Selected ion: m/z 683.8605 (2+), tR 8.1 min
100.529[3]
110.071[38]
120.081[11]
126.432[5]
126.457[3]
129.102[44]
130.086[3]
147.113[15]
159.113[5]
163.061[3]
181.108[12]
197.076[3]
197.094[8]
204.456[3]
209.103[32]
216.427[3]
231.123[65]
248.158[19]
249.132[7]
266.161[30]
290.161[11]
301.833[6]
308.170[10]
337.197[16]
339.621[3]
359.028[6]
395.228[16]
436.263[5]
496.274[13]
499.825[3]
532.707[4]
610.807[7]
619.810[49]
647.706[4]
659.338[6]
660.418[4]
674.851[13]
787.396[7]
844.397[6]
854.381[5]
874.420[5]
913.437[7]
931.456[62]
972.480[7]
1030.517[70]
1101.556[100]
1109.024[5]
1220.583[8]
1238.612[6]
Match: KHAVGSGAYTFTK (prob. 99%)
Mods: none
Theoretical neutral mass: 1365.7041 Da
Mass error: +1.7 ppm
Intensity explained: 80%
Protein: Protein BCP1 (SMACR_04793, A0A8S9A6D5)
Protein's organism: Sordaria macrospora
Order not fixed by the main ion series: G7-A8
Fragment annotation:
100.529[3] "?"
110.071[38] "imm. H"
120.081[11] "imm. F"
126.432[5] "?"
126.457[3] "?"
129.102[44] "y1-H2O"
130.086[3] "y1-NH3"
147.113[15] "y1"
159.113[5] "?"
163.061[3] "?"
181.108[12] "int(HA-CO)"
197.076[3] "?"
197.094[8] "?"
204.456[3] "?"
209.103[32] "int(HA)"
216.427[3] "?"
231.123[65] "?"
248.158[19] "y2"
249.132[7] "b2-NH3"
266.161[30] "b2"
290.161[11] "?"
301.833[6] "?"
308.170[10] "int(HAV)"
337.197[16] "b3"
339.621[3] "?"
359.028[6] "?"
395.228[16] "y3"
436.263[5] "b4"
496.274[13] "y4"
499.825[3] "?"
532.707[4] "?"
610.807[7] "b12^2"
619.810[49] "y12^2"
647.706[4] "?"
659.338[6] "y5"
660.418[4] "?"
674.851[13] "prec-H2O^2"
787.396[7] "y7"
844.397[6] "?"
854.381[5] "?"
874.420[5] "y8"
913.437[7] "y9-H2O"
931.456[62] "y9"
972.480[7] "b10"
1030.517[70] "y10"
1101.556[100] "y11"
1109.024[5] "?"
1220.583[8] "b12"
1238.612[6] "y12"

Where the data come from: Sampled organism(s): Sordaria macrospora. Conditions of this sample: strain: R19027 (wild type); genotype: wild type; genome: PRJNA391581; material: mycelium; time: 7 days; medium: BMM liquid medium; method: trypsin digestion, pH 8. Protease: trypsin.